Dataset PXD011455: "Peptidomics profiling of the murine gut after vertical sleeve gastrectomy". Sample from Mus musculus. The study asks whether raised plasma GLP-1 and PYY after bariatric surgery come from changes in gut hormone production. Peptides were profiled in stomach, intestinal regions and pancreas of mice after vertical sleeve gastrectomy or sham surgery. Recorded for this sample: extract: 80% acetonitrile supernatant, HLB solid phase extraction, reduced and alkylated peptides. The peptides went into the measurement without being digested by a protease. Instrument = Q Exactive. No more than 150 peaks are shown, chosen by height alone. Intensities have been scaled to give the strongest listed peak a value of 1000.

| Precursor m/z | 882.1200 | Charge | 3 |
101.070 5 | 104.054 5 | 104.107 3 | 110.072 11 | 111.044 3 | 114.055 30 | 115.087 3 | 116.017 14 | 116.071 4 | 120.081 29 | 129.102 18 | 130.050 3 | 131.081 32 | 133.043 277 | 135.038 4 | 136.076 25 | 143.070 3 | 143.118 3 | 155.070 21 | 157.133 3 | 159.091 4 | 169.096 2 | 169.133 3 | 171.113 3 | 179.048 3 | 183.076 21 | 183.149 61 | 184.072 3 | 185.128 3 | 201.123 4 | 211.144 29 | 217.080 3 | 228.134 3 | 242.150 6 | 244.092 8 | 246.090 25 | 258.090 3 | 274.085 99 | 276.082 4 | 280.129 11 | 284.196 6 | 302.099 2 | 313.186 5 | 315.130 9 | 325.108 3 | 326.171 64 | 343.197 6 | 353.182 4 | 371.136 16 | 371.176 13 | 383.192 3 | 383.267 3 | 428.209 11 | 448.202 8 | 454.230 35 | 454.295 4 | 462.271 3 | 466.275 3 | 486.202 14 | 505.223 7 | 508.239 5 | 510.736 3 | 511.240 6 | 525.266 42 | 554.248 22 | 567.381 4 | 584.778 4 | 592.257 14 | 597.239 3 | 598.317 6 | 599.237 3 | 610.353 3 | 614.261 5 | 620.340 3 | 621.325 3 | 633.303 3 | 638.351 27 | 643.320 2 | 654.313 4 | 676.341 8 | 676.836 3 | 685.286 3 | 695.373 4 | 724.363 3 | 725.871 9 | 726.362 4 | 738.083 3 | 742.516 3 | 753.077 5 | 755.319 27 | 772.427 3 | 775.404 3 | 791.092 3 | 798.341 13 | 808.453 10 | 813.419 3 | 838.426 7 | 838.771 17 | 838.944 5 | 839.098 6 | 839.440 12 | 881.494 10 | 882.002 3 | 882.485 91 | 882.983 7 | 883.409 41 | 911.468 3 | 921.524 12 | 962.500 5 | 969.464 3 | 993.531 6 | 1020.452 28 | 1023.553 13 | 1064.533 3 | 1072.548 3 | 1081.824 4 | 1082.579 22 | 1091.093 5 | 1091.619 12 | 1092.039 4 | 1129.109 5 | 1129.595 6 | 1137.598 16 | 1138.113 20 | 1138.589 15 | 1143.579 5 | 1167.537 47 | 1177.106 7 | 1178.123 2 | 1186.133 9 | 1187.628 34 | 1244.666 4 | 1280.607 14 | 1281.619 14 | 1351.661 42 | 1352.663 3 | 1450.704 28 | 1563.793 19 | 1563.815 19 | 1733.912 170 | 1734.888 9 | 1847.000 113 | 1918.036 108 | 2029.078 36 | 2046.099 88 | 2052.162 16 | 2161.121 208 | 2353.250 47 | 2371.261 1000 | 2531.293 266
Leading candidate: (+42.01)-AC(+57.02)PLDQAIGLLVAIFHKYSGKEGD
Assignment confidence: 99%
Formula: C119H186N30O36S
Monoisotopic mass: 2643.3367 Da
Precursor error: +0.6 ppm
Matched intensity: 80%
Bond coverage: 18 of 23
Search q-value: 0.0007
Taxon: Mus musculus
Assigned peaks: y4 (448.202) | y5 (505.223) | y6 (592.257) | y7 (755.319) | y9^2+ (510.736) | y10 (1167.537) | y12 (1351.661) | y12^2+ (676.341) | y13^2+ (725.871) | y14 (1563.815) | y15^2+ (838.944) | y16 (1733.912) | y17 (1847.000) | y18 (1918.036) | y19 (2046.099) | y19^2+ (1023.553) | y20 (2161.121) | y21^2+ (1137.598) | y22 (2371.261) | y22^2+ (1186.133) | y22^3+ (791.092) | y23 (2531.293) | b1 (114.055) | b2 (274.085) | b3 (371.136) | b7 (798.341) | y3-H2O (302.099) | y19-NH3 (2029.078) | y20-NH3^2+ (1072.548) | y22-H2O (2353.250) | a2 (246.090) | internal IG-CO (143.118) | internal AI-CO (157.133) | internal IG (171.113) | internal PL-CO (183.149) | internal AI (185.128) | internal PL (211.144) | internal AIG (242.150) | internal DQ (244.092) | internal C(+57.02)P (258.090) | internal IGL (284.196) | internal QAI (313.186) | internal DQA (315.130) | internal PLD (326.171) | internal C(+57.02)PL (371.176) | internal GLLV (383.267) | internal LDQA (428.209) | internal PLDQ (454.230) | internal C(+57.02)PLD (486.202) | internal PLDQA (525.266) | internal PLDQAI (638.351) | immonium Q (101.070) | immonium H (110.072) | immonium F (120.081) | immonium C(cam) (133.043) | immonium Y (136.076) | y12^2+ iso1 (676.836) | y12 iso1 (1352.663)